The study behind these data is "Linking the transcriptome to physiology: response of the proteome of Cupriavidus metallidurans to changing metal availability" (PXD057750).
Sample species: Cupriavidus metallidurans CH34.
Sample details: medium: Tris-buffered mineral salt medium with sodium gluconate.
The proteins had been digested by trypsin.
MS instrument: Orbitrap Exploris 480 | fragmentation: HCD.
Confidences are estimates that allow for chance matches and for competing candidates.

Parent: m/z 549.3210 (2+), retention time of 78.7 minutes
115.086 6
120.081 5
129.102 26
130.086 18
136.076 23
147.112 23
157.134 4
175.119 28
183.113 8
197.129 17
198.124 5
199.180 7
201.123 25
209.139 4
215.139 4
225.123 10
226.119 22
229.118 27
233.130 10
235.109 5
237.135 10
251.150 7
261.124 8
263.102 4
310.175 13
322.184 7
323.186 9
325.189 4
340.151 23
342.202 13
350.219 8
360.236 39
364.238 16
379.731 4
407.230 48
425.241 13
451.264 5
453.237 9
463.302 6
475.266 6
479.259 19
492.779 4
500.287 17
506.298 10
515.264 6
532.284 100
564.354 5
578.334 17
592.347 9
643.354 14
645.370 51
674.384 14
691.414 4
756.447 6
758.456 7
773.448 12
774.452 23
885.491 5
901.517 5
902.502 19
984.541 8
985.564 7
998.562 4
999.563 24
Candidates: {"IDLLHVPYK": 0.98}
Mods: none
Calculated monoisotopic mass: 1096.6281 Da
Error: -0.6 ppm
Matched intensity: 34%
Bonds covered: 8 of 8
Peak assignments: 147.112 -> y1, 310.175 -> y2, 407.230 -> y3, 506.298 -> y4, 643.354 -> y5, 322.184 -> y5^2, 756.447 -> y6, 984.541 -> y8, 492.779 -> y8^2, 229.118 -> b2, 342.202 -> b3, 592.347 -> b5, 691.414 -> b6, 129.102 -> y1-H2O, 130.086 -> y1-NH3, 201.123 -> a2, 564.354 -> a5, 350.219 -> internal-LHV, 463.302 -> internal-LLHV, 479.259 -> internal-DLLH, 136.076 -> immonium Y